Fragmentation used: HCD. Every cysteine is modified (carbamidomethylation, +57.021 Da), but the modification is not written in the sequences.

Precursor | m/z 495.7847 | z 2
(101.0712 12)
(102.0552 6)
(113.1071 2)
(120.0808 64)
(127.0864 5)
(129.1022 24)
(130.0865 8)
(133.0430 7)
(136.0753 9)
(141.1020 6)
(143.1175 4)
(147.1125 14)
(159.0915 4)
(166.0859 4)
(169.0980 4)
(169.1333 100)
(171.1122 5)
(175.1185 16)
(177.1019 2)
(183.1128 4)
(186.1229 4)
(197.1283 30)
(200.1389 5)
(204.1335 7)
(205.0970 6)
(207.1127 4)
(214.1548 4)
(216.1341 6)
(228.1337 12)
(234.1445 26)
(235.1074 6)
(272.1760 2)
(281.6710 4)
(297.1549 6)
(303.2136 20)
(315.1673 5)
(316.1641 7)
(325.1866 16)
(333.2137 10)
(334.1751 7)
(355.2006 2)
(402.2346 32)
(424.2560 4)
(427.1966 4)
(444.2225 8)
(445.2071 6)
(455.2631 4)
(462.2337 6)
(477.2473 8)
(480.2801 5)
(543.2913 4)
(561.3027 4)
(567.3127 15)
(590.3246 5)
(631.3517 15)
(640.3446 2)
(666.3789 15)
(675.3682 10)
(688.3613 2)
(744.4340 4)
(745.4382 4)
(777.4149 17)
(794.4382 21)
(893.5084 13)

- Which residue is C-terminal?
  The residue is lysine (K).

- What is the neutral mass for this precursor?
  Mass (neutral) 989.555 Da, computed as (m/z − 1.00728) × 2.

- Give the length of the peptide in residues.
  Number of residues: 9.

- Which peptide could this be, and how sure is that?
  PVQVSFVSK - high

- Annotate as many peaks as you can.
  101.0712 immonium Q, 120.0808 immonium F, 129.1022 y1-H2O, 130.0865 y1-NH3, 147.1125 y1, 169.1333 a2, 197.1283 b2, 200.1389 internal VQ-CO, 207.1127 internal SF-CO, 216.1341 y2-H2O, 228.1337 internal VQ, 234.1445 y2, 235.1074 internal SF, 297.1549 internal QVS-H2O, 315.1673 internal QVS, 316.1641 internal VSF-H2O, 325.1866 b3, 333.2137 y3, 334.1751 internal VSF, 424.2560 b4, 462.2337 internal QVSF, 480.2801 y4, 567.3127 y5, 640.3446 b6-H2O, 666.3789 y6, 777.4149 y7-NH3, 794.4382 y7, 893.5084 y8

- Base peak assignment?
  The peak at m/z 169.1333 comes from a2, that is, the first 2 residues (PV), charge 1+, minus CO.

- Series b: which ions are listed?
  b2, b3 and b4.

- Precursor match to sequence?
  The m/z should be 495.7846 in theory, so the error is +0.3 ppm.